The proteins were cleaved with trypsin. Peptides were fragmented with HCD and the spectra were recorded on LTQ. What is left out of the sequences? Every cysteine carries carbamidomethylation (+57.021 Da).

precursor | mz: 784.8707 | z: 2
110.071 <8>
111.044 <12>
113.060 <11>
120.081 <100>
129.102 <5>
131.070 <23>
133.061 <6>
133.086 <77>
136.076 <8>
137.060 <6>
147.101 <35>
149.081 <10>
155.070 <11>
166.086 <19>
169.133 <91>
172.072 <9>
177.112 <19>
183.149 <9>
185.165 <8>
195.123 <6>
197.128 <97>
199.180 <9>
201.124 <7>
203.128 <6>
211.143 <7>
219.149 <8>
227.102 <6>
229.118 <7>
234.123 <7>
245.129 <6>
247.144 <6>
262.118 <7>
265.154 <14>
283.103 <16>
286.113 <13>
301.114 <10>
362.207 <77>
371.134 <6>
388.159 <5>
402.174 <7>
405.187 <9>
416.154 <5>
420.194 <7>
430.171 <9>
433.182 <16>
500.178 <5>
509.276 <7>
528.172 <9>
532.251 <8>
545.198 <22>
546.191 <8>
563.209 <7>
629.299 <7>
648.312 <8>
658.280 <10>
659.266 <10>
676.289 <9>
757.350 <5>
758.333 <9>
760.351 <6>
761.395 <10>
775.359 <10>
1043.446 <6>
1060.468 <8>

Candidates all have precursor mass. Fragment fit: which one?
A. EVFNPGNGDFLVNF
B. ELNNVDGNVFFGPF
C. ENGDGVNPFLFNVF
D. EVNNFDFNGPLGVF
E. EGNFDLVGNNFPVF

The answer is E, EGNFDLVGNNFPVF.

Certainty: confident, 99%
Assigned peaks:
imm. F	120.081
y1	166.086
y2-H2O	247.144
y2	265.154
b3-H2O	283.103
internal GNN	286.113
b3	301.114
y3	362.207
b4-H2O	430.171
internal GNNF	433.182
y4	509.276
b5-H2O	545.198
b5	563.209
b6-H2O	658.280
b6-NH3	659.266
b6	676.289
b7-H2O	757.350
b7-NH3	758.333
b7	775.359
b10-NH3	1043.446
b10	1060.468